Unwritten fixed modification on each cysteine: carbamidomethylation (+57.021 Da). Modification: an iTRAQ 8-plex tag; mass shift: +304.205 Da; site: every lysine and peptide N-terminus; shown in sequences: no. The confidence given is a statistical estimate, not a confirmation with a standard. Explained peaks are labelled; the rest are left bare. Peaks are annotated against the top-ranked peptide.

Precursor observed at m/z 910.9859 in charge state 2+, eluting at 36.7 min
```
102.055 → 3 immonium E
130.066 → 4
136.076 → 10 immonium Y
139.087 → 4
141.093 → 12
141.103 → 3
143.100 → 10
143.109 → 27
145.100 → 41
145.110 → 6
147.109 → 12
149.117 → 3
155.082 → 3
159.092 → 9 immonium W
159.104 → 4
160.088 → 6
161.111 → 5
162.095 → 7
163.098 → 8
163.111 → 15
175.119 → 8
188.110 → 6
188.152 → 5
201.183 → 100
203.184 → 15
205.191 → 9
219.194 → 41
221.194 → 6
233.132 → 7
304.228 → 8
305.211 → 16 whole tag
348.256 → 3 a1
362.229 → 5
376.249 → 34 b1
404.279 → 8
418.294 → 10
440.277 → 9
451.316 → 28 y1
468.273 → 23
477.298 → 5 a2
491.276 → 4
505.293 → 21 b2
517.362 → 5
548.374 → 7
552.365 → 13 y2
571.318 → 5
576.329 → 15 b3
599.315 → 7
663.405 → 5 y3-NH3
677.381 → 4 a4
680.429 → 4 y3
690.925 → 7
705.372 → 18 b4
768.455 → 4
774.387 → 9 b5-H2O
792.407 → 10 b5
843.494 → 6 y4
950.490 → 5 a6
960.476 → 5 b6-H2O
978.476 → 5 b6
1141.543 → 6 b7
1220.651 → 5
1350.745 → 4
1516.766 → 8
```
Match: AEAESWYQTK 99%
Mods: only the fixed ones | Error: +0.4 ppm | Share of listed intensity explained: 32% | Bond coverage: 9 of 9 | Neutral mass: 1819.957 Da

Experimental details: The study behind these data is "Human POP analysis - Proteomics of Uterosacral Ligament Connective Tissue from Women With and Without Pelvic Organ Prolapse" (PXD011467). The biological material was derived from Homo sapiens. Sample details: material: uterosacral ligament connective tissue. The sample was digested using trypsin. For these measurements the instrument was Q Exactive.